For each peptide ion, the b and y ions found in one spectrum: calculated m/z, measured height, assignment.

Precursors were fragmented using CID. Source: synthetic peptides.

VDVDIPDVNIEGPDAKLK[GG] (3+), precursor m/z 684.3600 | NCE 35
	215.10 (4) b2
	261.16 (2) y1
	314.17 (3) b3
	374.24 (1) y2
	393.23 (6) y6²⁺
	421.74 (9) y7²⁺
	429.20 (6) b4
	486.26 (3) y8²⁺
	502.33 (3) y3
	542.28 (36) b5
	542.80 (9) y9²⁺
	573.37 (3) y4
	599.82 (9) y10²⁺
	639.33 (2) b6
	649.36 (3) y11²⁺
	688.40 (1) y5
	706.87 (2) y12²⁺
	755.40 (100) y13²⁺
	785.45 (6) y6
	811.94 (8) y14²⁺
	842.47 (10) y7
	853.43 (2) b8
	869.45 (25) y15²⁺
	895.96 (4) b17²⁺
	918.99 (28) y16²⁺
	967.47 (4) b9
	971.52 (5) y8
	976.50 (11) y17²⁺
	1080.56 (2) b10
	1209.60 (2) b11
	1266.62 (1) b12

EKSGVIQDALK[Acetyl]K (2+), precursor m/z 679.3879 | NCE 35
	258.14 (8) b2
	307.68 (4) b6²⁺
	317.22 (20) y2
	345.18 (32) b3
	371.71 (4) b7²⁺
	372.72 (4) y6²⁺
	402.20 (9) b4
	429.26 (3) y7²⁺
	430.30 (7) y3
	464.74 (11) b9²⁺
	501.34 (59) y4
	507.30 (3) y9²⁺
	521.28 (6) b10²⁺
	550.82 (17) y10²⁺
	606.34 (12) b11²⁺
	614.35 (42) b6
	614.87 (38) y11²⁺
	616.37 (30) y5
	742.41 (6) b7
	744.43 (44) y6
	857.51 (100) y7
	928.47 (6) b9
	956.58 (14) y8
	1013.60 (26) y9
	1041.56 (23) b10
	1100.63 (68) y10
	1211.66 (29) b11
	1228.73 (10) y11

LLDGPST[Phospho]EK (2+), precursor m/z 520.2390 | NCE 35
	227.18 (26) b2
	276.16 (2) y2
	342.20 (12) b3
	399.22 (3) b4
	407.15 (3) y7²⁺
	457.17 (2) y3
	463.70 (6) y8²⁺
	496.28 (1) b5
	641.25 (8) y5
	698.28 (22) y6
	813.30 (100) y7
	926.39 (4) y8

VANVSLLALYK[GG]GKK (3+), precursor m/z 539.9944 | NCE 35
	171.11 (3) b2
	285.16 (2) b3
	384.22 (1) b4
	574.37 (2) y4
	617.88 (20) y10²⁺
	667.41 (7) y11²⁺
	724.44 (100) y12²⁺
	759.95 (18) y13²⁺